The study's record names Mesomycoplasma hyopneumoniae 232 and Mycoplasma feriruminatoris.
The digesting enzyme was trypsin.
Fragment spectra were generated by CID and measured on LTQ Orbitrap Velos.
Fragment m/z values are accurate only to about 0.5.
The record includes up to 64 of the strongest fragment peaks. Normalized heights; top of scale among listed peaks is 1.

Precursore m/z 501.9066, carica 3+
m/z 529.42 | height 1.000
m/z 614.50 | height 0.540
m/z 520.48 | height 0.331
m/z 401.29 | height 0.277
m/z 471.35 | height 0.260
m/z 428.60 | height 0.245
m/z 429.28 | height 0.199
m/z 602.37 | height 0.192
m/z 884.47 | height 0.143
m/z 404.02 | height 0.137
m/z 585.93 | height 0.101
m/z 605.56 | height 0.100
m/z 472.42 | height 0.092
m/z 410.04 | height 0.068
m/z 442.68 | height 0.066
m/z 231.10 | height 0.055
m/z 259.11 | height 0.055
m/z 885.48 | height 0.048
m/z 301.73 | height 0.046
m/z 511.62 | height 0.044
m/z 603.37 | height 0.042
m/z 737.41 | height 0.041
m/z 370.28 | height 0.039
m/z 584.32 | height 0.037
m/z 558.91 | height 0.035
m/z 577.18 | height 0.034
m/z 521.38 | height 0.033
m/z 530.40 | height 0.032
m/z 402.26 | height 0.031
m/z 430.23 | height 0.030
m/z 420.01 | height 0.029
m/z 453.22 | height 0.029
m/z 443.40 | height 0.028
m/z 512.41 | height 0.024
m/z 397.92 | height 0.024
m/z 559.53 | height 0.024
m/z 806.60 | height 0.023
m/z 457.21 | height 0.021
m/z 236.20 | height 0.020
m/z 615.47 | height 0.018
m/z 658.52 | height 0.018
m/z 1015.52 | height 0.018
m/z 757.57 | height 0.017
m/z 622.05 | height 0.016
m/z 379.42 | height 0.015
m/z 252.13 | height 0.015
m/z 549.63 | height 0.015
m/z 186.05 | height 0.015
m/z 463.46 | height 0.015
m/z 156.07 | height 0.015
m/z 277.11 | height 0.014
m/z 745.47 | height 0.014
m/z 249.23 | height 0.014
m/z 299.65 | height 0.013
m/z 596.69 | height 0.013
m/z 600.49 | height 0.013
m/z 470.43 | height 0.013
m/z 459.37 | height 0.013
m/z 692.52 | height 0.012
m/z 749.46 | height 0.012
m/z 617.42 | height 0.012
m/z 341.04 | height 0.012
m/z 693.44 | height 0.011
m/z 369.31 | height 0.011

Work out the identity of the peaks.
y3 +TIH = 370.28, y4 +T = 471.35, y5 +M = 602.37, y5^2+ = 301.73, y7 +GF = 806.60, y7^2+ = 404.02, y9^2+ +NH = 529.42, y10^2+ +I = 585.93, y11^2+ +G = 614.50, y11^3+ = 410.04, y5-18 = 584.32, y9-18^2+ = 520.48, y11-18^2+ = 605.56, b2-18 = 259.11, b4-18 = 429.28, b7-18 = 737.41, b8-18 = 884.47, b10-18^2+ = 558.91, b4-18 13C = 430.23, y5 13C = 603.37

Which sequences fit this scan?
EFGINHGFMTTIH, 99%